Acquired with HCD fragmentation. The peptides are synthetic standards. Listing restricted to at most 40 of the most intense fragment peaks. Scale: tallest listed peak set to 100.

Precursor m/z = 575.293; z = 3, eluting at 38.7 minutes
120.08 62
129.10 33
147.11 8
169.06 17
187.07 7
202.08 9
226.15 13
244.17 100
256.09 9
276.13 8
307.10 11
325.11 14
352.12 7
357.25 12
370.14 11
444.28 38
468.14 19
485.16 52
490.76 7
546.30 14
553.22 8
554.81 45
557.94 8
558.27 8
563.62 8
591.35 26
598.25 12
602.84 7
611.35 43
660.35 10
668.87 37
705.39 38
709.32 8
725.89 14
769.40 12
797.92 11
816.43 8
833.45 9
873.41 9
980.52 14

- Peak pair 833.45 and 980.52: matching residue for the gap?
  The difference is 147.07, which corresponds to phenylalanine (F), residue mass 147.07.

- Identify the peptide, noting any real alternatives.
  EGSNDLKFQNFSLPK, probability 99%

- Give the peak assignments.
  120.08 = immonium F, 129.10 = y1-H2O+, 147.11 = y1+, 169.06 = b2-H2O+, 187.07 = b2+, 202.08 = SN internal, 226.15 = y2-H2O+, 244.17 = y2+, 256.09 = b3-H2O+, 276.13 = FQ internal, 357.25 = y3+, 370.14 = b4-H2O+, 444.28 = y4+, 485.16 = b5-H2O+, 490.76 = y8++, 546.30 = y9-NH3++, 554.81 = y9++, 591.35 = y5+, 598.25 = b6-H2O+, 602.84 = y10-NH3++, 611.35 = y10++, 660.35 = y11-NH3++, 668.87 = y11++, 705.39 = y6+, 725.89 = y12++, 769.40 = y13++, 797.92 = y14++, 816.43 = y7-NH3+, 833.45 = y7+, 873.41 = b8-H2O+, 980.52 = y8+

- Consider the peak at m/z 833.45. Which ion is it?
  Ion y7+ is the peak at m/z 833.45: the last 7 residues (QNFSLPK), charge 1+.

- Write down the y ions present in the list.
  y1, y2, y3, y4, y5, y6, y7, y8, y9, y10, y11, y12, y13 and y14.